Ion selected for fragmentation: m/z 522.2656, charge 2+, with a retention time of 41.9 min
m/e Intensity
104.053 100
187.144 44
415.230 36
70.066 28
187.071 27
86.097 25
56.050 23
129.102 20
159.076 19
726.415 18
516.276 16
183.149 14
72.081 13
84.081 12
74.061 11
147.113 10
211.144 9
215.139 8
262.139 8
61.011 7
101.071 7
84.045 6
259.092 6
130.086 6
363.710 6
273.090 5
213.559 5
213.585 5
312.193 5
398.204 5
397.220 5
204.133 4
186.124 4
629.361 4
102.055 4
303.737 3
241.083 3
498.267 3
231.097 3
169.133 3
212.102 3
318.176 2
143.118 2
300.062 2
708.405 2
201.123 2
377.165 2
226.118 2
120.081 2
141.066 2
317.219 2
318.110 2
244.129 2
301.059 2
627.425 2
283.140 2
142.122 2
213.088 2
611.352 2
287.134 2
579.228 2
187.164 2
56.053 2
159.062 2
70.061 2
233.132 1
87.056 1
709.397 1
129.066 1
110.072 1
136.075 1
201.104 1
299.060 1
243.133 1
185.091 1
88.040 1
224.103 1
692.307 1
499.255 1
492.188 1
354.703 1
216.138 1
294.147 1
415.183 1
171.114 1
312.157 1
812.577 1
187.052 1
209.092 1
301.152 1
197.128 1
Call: DAMPLTPNGK 99%
Mods: none; Precursor mass error: +4.7 ppm; Explained intensity: 73%; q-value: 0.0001; From protein: D-alanine--D-alanyl carrier protein ligase (dltA, A0ABN9YRP7); Species: Fructobacillus tropaeoli; Measured neutral mass: 1042.517 Da; Residues whose order the peaks leave open: D1-A2
Ion assignments:
ion	m/z
y1	147.113
y2	204.133
y3	318.176
y4	415.230
y5	516.276
y6	629.361
y7	726.415
y7^2	363.710
b2	187.071
b3	318.110
y1-H2O	129.102
y1-NH3	130.086
y2-H2O	186.124
y3-NH3	301.152
y4-H2O	397.220
y4-NH3	398.204
y5-H2O	498.267
y5-NH3	499.255
y6-H2O	611.352
y7-H2O	708.405
y7-H2O^2	354.703
a1	88.040
a2	159.076
internal PL-CO	183.149
internal LT-CO	187.144
internal LT-H2O	197.128
internal PL	211.144
internal PN	212.102
internal LT	215.139
internal PLT	312.193
imm(P)	70.066
imm(T)	74.061
imm(K-NH3)	84.081
imm(L/I)	86.097
imm(N)	87.056
imm(M)	104.053

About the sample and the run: Sample species: Fructobacillus tropaeoli. Conditions of this sample: strain: CRL 2034; material: cell-free extract; medium: MRSf; time: 24 h growth; extract: size-exclusion chromatography selenium peak fraction, trypsin digest. Peptides were produced with trypsin as the protease. Tandem mass spectra were obtained on Q Exactive HF by means of HCD fragmentation.